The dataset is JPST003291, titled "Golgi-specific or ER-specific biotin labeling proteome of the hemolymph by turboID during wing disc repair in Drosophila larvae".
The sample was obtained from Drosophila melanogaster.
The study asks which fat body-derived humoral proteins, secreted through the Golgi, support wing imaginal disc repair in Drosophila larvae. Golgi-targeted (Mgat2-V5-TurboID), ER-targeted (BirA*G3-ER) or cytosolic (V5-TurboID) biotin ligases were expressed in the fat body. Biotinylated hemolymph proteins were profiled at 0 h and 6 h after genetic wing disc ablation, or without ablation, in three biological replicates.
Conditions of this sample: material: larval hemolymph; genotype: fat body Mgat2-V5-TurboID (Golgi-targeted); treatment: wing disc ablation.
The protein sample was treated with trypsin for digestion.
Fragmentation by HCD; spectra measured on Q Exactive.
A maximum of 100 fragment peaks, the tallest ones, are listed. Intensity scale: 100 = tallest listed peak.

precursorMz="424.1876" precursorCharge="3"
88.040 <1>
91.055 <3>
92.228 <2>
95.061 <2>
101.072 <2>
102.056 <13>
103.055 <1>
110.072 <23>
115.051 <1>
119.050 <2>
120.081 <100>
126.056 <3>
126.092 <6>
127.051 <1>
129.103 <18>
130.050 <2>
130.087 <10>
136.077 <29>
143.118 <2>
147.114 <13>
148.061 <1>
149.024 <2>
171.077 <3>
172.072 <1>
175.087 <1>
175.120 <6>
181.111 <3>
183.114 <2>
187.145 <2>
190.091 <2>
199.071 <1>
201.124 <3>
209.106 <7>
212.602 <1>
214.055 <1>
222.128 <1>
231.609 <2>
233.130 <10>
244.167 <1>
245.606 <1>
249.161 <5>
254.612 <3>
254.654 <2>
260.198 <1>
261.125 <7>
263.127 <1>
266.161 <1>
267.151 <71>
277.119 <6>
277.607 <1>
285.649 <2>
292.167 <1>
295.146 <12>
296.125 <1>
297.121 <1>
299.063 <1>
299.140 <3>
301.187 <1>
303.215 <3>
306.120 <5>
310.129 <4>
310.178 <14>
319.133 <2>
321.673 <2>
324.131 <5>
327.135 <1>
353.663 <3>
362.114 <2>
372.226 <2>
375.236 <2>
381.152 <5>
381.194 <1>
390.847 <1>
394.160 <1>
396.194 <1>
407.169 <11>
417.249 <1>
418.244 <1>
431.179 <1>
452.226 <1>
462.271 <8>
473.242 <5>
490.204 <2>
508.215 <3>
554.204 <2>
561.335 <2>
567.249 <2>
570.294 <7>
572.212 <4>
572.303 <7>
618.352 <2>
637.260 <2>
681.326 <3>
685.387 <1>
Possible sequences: {"HADTM(ox)EPYYK": "90%"}
PTMs: oxidation on M5 | Chemical formula: C56H79N13O19S | Theoretical neutral mass: 1269.5336 Da | Precursor mass error: +5.8 ppm | Organism: Drosophila melanogaster | Peptide ends: one end was not made by the enzyme
Matched peaks: {"imm D": 88.040, "imm E": 102.056, "imm H": 110.072, "y(1)-H2O": 129.103, "y(1)-NH3": 130.087, "imm Y": 136.077, "y(1)": 147.114, "a(2)": 181.111, "b(2)": 209.106, "b(5)-H2O 2+": 277.607, "y(4) 2+": 285.649, "y(2)-H2O": 292.167, "b(3)-H2O": 306.120, "y(2)": 310.178, "b(3)": 324.131, "b(4)-H2O": 407.169, "y(3)": 473.242, "b(5)-CH4SO": 508.215, "b(5)-H2O": 554.204, "y(9) 2+": 567.249, "y(4)": 570.294, "b(5)": 572.212, "b(6)-CH4SO": 637.260, "y(5)-H2O": 681.326}